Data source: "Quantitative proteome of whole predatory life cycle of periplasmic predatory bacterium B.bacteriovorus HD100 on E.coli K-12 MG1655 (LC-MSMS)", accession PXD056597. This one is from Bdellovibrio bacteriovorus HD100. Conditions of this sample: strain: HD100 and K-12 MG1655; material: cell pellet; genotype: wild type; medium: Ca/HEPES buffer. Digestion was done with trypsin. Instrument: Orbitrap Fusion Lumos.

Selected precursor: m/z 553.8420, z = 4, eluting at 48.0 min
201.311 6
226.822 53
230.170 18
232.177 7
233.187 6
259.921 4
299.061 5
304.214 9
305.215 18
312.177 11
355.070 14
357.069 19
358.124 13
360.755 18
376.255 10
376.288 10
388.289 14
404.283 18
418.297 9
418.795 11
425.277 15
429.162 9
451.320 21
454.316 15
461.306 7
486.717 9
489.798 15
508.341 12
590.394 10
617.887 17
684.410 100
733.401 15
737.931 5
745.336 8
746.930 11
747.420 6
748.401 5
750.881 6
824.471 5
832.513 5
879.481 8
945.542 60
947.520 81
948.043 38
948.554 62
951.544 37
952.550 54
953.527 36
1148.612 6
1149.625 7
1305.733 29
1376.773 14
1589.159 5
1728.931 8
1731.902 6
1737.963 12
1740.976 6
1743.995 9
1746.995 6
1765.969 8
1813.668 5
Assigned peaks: 304.214: y2(2+) | 360.755: y3(2+) | 425.277: y4(2+) | 489.798: y5(2+) | 1305.733: y8 | 1376.773: y9 | 404.283: b1 | 418.795: b2(2+) | 454.316: b3(2+) | 617.887: b6(2+) | 746.930: b8(2+) | 590.394: y2-17 | 832.513: y4-17 | 737.931: b8-18(2+) | 376.288: a1 | 305.215: whole tag
Best match: [+304.2071]-VK[+304.2071]APTEEEIK[+304.2071]R
Chance of being right: 99%
Monoisotopic mass: 2211.3409 Da | Bonds covered: 7 of 10 | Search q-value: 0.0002 | Source protein: peptidylprolyl isomerase (ppiC, Q6MRQ6) | Position in protein: 155-165 | Measured neutral mass: 2211.339 Da | Order not shown by the fragments: P4-E6, K10-R11